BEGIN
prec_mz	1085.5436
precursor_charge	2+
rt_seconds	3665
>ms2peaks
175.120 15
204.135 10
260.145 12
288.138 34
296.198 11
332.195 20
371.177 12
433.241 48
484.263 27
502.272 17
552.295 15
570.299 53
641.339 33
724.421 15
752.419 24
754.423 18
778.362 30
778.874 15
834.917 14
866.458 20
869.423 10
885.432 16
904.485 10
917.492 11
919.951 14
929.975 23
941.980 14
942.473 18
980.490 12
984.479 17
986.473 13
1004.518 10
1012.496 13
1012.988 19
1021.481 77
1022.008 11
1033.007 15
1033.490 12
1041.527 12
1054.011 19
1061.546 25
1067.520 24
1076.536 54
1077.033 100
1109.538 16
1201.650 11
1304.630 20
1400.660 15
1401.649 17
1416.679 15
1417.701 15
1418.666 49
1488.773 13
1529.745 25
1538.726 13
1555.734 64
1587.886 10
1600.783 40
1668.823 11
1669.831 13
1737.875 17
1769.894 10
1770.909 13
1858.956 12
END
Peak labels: 204.135 [y2] | 260.145 [a2] | 288.138 [b2] | 332.195 [y3] | 433.241 [y4] | 484.263 [b4-H2O] | 502.272 [b4] | 552.295 [y5-H2O] | 570.299 [y5] | 641.339 [y6] | 724.421 [a6] | 752.419 [b6] | 754.423 [y7] | 778.362 [y14²⁺] | 834.917 [y15²⁺] | 866.458 [b7] | 869.423 [b15²⁺] | 885.432 [y16²⁺] | 917.492 [y8] | 919.951 [b16²⁺] | 941.980 [y17²⁺] | 980.490 [b8] | 1004.518 [y9] | 1012.496 [b18²⁺] | 1061.546 [y10] | 1076.536 [parent-H2O²⁺] | 1077.033 [parent-NH3²⁺] | 1109.538 [b9] | 1304.630 [y12] | 1400.660 [y13-H2O] | 1401.649 [y13-NH3] | 1416.679 [b12] | 1418.666 [y13] | 1529.745 [b13] | 1538.726 [y14-NH3] | 1555.734 [y14] | 1600.783 [b14] | 1668.823 [y15] | 1669.831 [y15 13C]
Ranked matches: {"LC(pam)LTLHNNEGSYLAHTQGK": "99%"}
Modified residues: propionamide on C2
Calculated monoisotopic mass: 2169.0637 Da
Bonds covered: 17 of 18
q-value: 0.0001
From protein: Splicing factor 3A subunit 2 (SF3A2, Q15428)
Position in protein: 58-76
Taxon: Homo sapiens
Precursor neutral mass: 2169.073 Da

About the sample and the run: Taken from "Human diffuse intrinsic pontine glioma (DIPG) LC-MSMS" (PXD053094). Derived from Homo sapiens. The sample: material: anti-Flag immunoprecipitate from whole-cell lysate; extract: Flag affinity pull-down, SDS-PAGE gel bands. For digestion, trypsin was used. The spectra come from Q Exactive HF, and fragmentation was by HCD.